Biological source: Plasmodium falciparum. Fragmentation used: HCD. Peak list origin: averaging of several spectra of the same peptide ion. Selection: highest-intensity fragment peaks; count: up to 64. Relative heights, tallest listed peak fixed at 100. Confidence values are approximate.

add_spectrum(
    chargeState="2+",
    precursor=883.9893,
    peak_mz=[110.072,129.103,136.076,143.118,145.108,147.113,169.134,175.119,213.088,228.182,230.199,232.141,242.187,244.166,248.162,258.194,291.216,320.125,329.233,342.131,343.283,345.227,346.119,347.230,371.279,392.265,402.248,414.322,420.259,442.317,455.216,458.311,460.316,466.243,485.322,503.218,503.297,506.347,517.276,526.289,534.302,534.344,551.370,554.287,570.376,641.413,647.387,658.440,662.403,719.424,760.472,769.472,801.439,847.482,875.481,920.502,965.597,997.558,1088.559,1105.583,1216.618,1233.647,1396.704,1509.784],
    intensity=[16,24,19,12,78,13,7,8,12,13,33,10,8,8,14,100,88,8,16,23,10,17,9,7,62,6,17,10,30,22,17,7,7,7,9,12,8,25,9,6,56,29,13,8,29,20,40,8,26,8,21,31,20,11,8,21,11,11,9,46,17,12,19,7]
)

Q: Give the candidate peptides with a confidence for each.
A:
- [iTRAQ4plex]-LIYQGQC[Carbamidomethyl]LLNEK[iTRAQ4plex] [0.99]

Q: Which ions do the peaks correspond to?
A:
m/z 291.216: y1
m/z 420.259: y2
m/z 534.302: y3
m/z 647.387: y4
m/z 760.472: y5
m/z 920.502: y6
m/z 1105.583: y8
m/z 1396.704: y10
m/z 1509.784: y11
m/z 258.194: b1
m/z 371.279: b2
m/z 534.344: b3
m/z 662.403: b4
m/z 719.424: b5
m/z 847.482: b6
m/z 402.248: y2-H2O
m/z 517.276: y3-NH3
m/z 1088.559: y8-NH3
m/z 230.199: a1
m/z 343.283: a2
m/z 506.347: a3
m/z 875.481: p-NH3++
m/z 346.119: int GQC[Carbamidomethyl]
m/z 136.076: immonium Y
m/z 145.108: cleaved tag

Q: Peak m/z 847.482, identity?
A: Ion b6 is the peak at m/z 847.482: the first 6 residues (LIYQGQ), charge 1+.

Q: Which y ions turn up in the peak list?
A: y1, y2, y3, y4, y5, y6, y8, y10 and y11.

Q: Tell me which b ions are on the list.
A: b1, b2, b3, b4, b5 and b6.